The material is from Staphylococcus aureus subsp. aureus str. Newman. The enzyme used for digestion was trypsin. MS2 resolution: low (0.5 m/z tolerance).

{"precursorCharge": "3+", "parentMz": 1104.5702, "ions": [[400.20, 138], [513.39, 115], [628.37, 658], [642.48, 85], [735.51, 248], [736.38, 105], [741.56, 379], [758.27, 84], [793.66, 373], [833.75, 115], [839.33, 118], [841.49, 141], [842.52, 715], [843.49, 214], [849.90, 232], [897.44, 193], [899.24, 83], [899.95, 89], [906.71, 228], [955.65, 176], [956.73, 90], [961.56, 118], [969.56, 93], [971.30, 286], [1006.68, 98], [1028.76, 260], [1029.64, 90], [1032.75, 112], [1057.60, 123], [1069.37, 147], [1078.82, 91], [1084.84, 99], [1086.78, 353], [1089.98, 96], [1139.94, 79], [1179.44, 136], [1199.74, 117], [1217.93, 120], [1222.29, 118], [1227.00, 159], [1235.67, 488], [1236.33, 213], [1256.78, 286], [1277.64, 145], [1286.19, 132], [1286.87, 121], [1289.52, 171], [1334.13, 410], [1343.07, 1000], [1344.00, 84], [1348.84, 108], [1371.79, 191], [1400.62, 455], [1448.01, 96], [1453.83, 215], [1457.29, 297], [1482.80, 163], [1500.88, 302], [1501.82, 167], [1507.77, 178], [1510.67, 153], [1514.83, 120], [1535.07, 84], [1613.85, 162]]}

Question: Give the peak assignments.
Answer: 400.20 (y3), 513.39 (y4), 628.37 (y5), 741.56 (y6), 842.52 (y7), 955.65 (y8), 1084.84 (y9), 1199.74 (y10), 1256.78 (y11), 1371.79 (y12), 1500.88 (y13), 1613.85 (y14), 899.95 (y16^2+), 1289.52 (y25^2+), 735.51 (b8), 961.56 (b10), 1032.75 (b11), 1514.83 (b17), 758.27 (b17^2+), 793.66 (b18^2+), 906.71 (b20^2+), 971.30 (b21^2+), 1028.76 (b22^2+), 1179.44 (b25^2+), 1235.67 (b26^2+), 1286.19 (b27^2+), 1343.07 (b28^2+), 1400.62 (b29^2+), 1482.80 (y13-18), 1448.01 (b30-18^2+), 736.38 (b8 iso1), 843.49 (y7 iso1), 956.73 (y8 iso1), 1501.82 (y13 iso1)

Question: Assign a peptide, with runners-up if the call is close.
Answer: GIAVGHISPEAASGGPIALIEDGDEITIDLTNR(+10.01)
Reliability: almost certain, 99%
Lower-ranked matches: n/a

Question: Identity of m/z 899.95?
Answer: Ion y16^2+ is the peak at m/z 899.95: the last 16 residues (ALIEDGDEITIDLTNR), charge 2+.

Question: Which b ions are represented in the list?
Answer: b8, b10, b11, b17, b18, b20, b21, b22, b25, b26, b27, b28 and b29.